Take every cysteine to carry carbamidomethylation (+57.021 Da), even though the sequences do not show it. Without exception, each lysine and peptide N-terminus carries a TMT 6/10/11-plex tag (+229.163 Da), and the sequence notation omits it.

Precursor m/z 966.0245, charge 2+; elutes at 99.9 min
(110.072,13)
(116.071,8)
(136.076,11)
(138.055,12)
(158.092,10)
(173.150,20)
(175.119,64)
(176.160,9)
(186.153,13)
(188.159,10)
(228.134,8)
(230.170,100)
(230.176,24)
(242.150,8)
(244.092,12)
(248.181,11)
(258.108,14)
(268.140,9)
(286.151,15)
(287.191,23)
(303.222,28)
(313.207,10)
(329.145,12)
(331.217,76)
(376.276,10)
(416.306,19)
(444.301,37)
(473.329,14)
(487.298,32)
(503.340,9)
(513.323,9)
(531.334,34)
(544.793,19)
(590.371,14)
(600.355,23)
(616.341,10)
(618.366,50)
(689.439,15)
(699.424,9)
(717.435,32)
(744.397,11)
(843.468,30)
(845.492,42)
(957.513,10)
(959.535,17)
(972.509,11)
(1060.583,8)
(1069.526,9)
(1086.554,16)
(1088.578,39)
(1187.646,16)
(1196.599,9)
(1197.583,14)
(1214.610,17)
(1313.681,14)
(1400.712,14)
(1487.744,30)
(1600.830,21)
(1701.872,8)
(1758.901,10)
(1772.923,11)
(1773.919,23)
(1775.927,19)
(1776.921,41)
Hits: {"TLSSVQNEVQEALQR": "99%"}
Elemental formula: C78[13C]4H140N23[15N]O29
Matched intensity: 75%
Bond coverage: 12 of 14
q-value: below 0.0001
Source protein: Nucleoprotein TPR (TPR, P12270)
Position in protein: 1039-1053
Protein's organism: Homo sapiens
Neutral mass: 1930.034 Da
Order not fixed by the main ion series: A12-Q14
Labelled peaks:
175.119	y1 +R
487.298	y4 +ALQ
616.341	y5 +E
744.397	y6 +Q
843.468	y7 +V
972.509	y8 +E
1086.554	y9 +N
1214.610	y10 +Q
1313.681	y11 +V
1400.712	y12 +S
1487.744	y13 +S
1600.830	y14 +L
331.217	b1 +T
444.301	b2 +L
531.334	b3 +S
618.366	b4 +S
717.435	b5 +V
845.492	b6 +Q
959.535	b7 +N
1088.578	b8 +E
1187.646	b9 +V
158.092	y1-NH3
286.151	y2-NH3
1069.526	y9-NH3
1196.599	y10-H2O
1197.583	y10-NH3
513.323	b3-H2O
600.355	b4-H2O
699.424	b5-H2O
303.222	a1
416.306	a2
503.340	a3
590.371	a4
689.439	a5
1060.583	a8
957.513	parent-NH3(2+)
228.134	VQ internal
242.150	LQ internal
244.092	NE internal
258.108	QE internal
329.145	QEA internal
230.170	intact tag

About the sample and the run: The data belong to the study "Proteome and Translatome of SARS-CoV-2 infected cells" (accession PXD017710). Sample: Homo sapiens. The digesting enzyme was trypsin. Run on Q Exactive HF, fragmented with HCD.